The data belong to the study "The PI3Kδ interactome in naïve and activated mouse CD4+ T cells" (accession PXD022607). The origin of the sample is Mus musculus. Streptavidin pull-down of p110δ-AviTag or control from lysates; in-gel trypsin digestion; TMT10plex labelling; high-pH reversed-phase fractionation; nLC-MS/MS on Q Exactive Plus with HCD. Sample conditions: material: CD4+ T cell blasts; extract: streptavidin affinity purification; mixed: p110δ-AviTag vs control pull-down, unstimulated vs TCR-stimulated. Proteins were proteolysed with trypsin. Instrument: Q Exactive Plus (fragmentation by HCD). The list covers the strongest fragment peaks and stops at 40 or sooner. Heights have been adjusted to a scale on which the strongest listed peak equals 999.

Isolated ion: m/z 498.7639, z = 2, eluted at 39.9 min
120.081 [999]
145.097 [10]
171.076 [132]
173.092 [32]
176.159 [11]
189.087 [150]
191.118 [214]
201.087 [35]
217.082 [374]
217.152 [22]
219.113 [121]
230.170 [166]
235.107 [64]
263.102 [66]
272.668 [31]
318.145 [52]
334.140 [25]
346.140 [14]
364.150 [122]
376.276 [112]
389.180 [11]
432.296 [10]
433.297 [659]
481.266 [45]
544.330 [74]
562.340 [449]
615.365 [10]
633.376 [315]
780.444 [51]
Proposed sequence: TDFAEGK[TMT6plex] - confident, 99%
Modified residues: a TMT 6/10/11-plex tag on K7 | Formula: C41[13C]4H70N9[15N]O15 | Calculated mass: 995.5127 Da | Share of listed intensity explained: 93% | Bond coverage: 5 of 6 | Protein: DnaJ heat shock protein family (Hsp40) member C13 (Dnajc13, D4AFX7) | Protein's organism: Mus musculus | Precursor neutral mass: 995.513 Da | Order not fixed by the main ion series: T1-D2
Peak annotations: 120.081 [imm(F)]; 173.092 [int(AE-28)]; 189.087 [a2]; 191.118 [int(FA-28)]; 201.087 [int(AE)]; 217.082 [b2]; 219.113 [int(FA)]; 230.170 [tag ion]; 235.107 [int(DF-28)]; 263.102 [int(DF)]; 334.140 [int(DFA)]; 346.140 [b3-18]; 364.150 [b3]; 376.276 [y1]; 433.297 [y2]; 544.330 [y3-18]; 562.340 [y3]; 615.365 [y4-18]; 633.376 [y4]; 780.444 [y5]